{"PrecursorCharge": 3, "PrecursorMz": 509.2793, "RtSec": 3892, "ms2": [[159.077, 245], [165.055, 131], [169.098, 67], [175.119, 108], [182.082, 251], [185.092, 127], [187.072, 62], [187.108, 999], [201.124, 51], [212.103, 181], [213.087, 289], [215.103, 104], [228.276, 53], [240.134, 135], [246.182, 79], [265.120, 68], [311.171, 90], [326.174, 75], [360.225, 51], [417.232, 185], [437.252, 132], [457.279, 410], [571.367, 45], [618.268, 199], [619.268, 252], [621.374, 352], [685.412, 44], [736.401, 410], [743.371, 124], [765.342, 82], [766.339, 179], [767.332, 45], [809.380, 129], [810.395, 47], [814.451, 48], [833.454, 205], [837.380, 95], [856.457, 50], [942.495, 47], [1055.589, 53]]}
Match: DVEKLQENLPNVK
P(correct): 90%
Mods: none; Elemental formula: C66H112N18O23; Monoisotopic mass: 1524.8148 Da; Precursor mass error: +0.9 ppm; Backbone bonds with an ion: 4 of 12; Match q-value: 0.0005; Protein's organism: Bombyx mori; Observed mass: 1524.816 Da; Order not shown by the fragments: D1-V2, E3-L9, V12-K13
Annotated peaks: 187.108 [a2], 215.103 [b2], 246.182 [y2], 311.171 [internal-PNV], 360.225 [y3], 457.279 [y4]
Likely interfering peptide: DAPDLAYVR (2+), giving 175.119 [y1], 187.072 [b2], 437.252 [y3], 621.374 [y5], 736.401 [y6], 833.454 [y7]

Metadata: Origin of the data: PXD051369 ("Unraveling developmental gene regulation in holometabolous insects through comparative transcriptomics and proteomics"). Sample origin: Bombyx mori. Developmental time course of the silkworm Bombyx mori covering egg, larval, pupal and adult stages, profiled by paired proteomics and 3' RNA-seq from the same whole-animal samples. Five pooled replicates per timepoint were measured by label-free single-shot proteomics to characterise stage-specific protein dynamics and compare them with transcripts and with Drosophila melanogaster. Experimental condition: material: whole animal; time: egg, freshly laid (white); stage: egg. enzyme=trypsin. These are HCD spectra acquired on Orbitrap Exploris 480.